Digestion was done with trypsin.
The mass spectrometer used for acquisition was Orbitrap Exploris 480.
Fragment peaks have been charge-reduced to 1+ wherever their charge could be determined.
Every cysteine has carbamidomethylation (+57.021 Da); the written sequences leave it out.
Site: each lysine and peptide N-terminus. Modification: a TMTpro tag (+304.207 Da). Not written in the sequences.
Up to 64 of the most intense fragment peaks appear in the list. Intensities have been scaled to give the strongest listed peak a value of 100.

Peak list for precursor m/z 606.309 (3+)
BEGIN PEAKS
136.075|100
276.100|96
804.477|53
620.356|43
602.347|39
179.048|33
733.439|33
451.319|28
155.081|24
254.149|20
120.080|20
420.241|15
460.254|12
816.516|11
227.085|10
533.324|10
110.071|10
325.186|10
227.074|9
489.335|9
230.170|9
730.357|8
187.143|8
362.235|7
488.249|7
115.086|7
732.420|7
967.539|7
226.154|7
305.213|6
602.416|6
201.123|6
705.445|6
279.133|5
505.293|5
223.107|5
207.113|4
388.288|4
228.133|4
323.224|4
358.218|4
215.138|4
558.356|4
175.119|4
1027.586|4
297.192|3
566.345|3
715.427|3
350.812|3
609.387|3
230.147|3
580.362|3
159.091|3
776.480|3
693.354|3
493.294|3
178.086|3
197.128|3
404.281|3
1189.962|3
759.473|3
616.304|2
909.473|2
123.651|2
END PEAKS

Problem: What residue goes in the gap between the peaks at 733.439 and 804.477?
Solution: Subtraction gives 71.038, which matches the residue mass of alanine (A) (71.037).

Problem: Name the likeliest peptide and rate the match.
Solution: DLSLAYSPGVAYPC (prob. 0.99)

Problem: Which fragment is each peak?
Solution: [(179.048, "y(1)"), (276.100, "y(2)"), (420.241, "b(1)"), (533.324, "b(2)"), (620.356, "b(3)"), (733.439, "b(4)"), (804.477, "b(5)"), (967.539, "b(6)"), (602.347, "b(3)-H2O"), (715.427, "b(4)-H2O"), (705.445, "a(4)"), (776.480, "a(5)"), (155.081, "int PG"), (201.123, "int LS"), (228.133, "int GVA"), (254.149, "int PGV"), (325.186, "int PGVA"), (488.249, "int PGVAY"), (136.075, "immonium Y"), (305.213, "tag ion")]